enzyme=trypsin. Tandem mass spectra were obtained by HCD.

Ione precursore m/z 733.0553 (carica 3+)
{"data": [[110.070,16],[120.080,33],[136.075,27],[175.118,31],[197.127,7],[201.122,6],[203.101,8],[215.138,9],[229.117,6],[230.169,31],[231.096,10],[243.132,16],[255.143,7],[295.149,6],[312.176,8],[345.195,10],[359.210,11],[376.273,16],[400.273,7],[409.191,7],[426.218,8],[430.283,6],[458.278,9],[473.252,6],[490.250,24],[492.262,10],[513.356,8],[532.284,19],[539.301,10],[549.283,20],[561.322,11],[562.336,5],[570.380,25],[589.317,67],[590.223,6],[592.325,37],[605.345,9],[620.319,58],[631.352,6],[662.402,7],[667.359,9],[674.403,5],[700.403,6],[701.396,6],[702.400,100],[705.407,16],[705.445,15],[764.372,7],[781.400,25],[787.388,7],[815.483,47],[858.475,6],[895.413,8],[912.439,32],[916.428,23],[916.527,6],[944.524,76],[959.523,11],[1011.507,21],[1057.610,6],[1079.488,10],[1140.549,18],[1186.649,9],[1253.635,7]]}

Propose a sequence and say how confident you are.
[+229.1629]-EMVLLEIEVMNQLNHR
Posterior probability: 99%
Alternative assignments: none

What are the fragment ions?
H immonium (110.07) | y1 (175.12) | internal EV-28 (201.12) | internal LE-28 (215.14) | internal EV (229.12) | whole tag (230.17) | internal LE (243.13) | y2-17 (295.15) | y2 (312.18) | b1 (359.21) | y3-17 (409.19) | y3 (426.22) | b2 (490.25) | y4 (539.30) | a3 (561.32) | b3 (589.32) | y5 (667.36) | a4 (674.40) | b4 (702.40) | y6-17 (764.37) | y6 (781.40) | b5 (815.48) | y7-17 (895.41) | y7 (912.44) | a6 (916.53) | b6 (944.52) | y8 (1011.51) | b7 (1057.61) | y9 (1140.55) | b8 (1186.65) | y10 (1253.64)

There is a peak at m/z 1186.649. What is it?
m/z 1186.649: b8, the first 8 residues (EMVLLEIE), charge 1+.